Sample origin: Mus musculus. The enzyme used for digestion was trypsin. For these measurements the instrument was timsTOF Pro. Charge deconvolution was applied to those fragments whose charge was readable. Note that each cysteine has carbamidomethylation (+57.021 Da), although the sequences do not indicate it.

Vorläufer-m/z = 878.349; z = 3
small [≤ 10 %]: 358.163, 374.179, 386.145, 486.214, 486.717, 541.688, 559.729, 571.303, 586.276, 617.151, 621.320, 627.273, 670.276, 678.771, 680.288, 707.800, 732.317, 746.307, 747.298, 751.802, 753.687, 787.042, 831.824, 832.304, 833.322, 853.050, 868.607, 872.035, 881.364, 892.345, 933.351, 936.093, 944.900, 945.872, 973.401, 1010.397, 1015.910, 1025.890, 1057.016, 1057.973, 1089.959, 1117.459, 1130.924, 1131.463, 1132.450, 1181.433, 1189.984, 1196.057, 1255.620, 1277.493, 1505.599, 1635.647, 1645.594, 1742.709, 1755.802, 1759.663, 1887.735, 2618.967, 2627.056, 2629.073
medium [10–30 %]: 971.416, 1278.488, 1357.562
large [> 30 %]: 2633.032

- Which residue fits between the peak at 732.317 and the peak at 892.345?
  That is a gap of 160.028, so it matches cysteine (C) with carbamidomethylation (residue mass 160.031).

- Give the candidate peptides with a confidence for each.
  1. CPVCSKCPQCPQCPQCPGCPR (prob. 99%)

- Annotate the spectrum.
  2633.032 (parent) | 971.416 (y8) | 586.276 (y5) | 1887.735 (b15) | 1117.459 (b9) | 831.824 (b13++) | 1277.493 (b10) | 1645.594 (b13-NH3) | 1759.663 (b14) | 486.214 (y8++) | 670.276 (y11-NH3++) | 746.307 (y6) | 732.317 (b6) | 1131.463 (y9) | 1181.433 (b19++) | 892.345 (b7) | 751.802 (b12++)

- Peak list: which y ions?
  y5, y6, y8 and y9.

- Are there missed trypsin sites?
  1 altogether: after K6.

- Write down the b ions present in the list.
  b6, b7, b9, b10, b12, b13, b14, b15 and b19.